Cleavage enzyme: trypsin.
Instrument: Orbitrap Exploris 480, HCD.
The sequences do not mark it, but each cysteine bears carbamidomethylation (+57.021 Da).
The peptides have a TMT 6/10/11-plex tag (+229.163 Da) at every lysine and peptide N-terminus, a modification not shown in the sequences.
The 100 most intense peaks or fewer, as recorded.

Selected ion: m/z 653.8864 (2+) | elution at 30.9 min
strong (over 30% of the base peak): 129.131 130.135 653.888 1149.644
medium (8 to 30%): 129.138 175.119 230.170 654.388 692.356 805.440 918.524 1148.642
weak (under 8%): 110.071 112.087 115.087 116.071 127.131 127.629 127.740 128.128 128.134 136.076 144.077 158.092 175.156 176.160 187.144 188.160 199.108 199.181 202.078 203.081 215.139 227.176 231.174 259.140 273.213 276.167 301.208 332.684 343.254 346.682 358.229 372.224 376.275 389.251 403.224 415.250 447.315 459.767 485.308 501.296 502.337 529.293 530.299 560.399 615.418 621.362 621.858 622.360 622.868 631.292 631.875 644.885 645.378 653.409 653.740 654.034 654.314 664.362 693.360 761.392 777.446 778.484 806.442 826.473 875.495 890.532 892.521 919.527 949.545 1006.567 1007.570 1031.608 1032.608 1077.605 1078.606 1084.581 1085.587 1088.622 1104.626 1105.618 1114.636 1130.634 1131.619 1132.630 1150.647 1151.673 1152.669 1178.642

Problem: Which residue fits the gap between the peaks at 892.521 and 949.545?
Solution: The step is 57.024; glycine (G) has residue mass 57.021 and matches it.

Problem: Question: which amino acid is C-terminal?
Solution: R, arginine.

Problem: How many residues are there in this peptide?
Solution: The peptide is 10 residues long.

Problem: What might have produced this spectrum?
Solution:
1. AGGNYLLITR	confident, 99%

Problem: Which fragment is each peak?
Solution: 653.888 is p++, 130.135 is reporter, 129.131 is reporter, 129.138 is reporter, 654.388 is p++ isotope, 805.440 is b6+, 692.356 is b5+, 918.524 is b7+, 230.170 is cleaved tag, 175.119 is y1+, 1006.567 is y9+, 529.293 is b4+, 136.076 is immonium Y, 259.140 is y2-NH3+, 128.134 is reporter, 128.128 is reporter, 301.208 is b1+, 127.131 is reporter, 1031.608 is b8+, 664.362 is a5+, 273.213 is a1+, 644.885 is p-H2O++, 372.224 is y3-NH3+, 777.446 is a6+, 158.092 is y1-NH3+, 806.442 is b6+ isotope, 276.167 is y2+, 645.378 is p-NH3++, 919.527 is b7+ isotope, 389.251 is y3+, 1007.570 is y9+ isotope, 949.545 is y8+, 693.360 is b5+ isotope, 778.484 is y6+, 112.087 is immonium R-NH3, 502.337 is y4+, 890.532 is a7+, 215.139 is IT internal, 615.418 is y5+, 358.229 is b2+, 415.250 is b3+, 231.174 is cleaved tag isotope, 875.495 is y7-NH3+, 187.144 is IT-CO internal, 227.176 is LL internal, 485.308 is y4-NH3+, 892.521 is y7+, 501.296 is a4+, 1032.608 is b8+ isotope, 1114.636 is b9-H2O+, 199.181 is LL-CO internal, 530.299 is b4+ isotope

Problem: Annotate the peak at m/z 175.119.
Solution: The signal at m/z 175.119 is annotated y1+: the last residue (R), charge 1+.

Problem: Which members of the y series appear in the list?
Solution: y1, y2, y3, y4, y5, y6, y7, y8 and y9.

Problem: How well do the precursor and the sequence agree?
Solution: With a calculated m/z of 653.8877, the error comes to -1.9 ppm.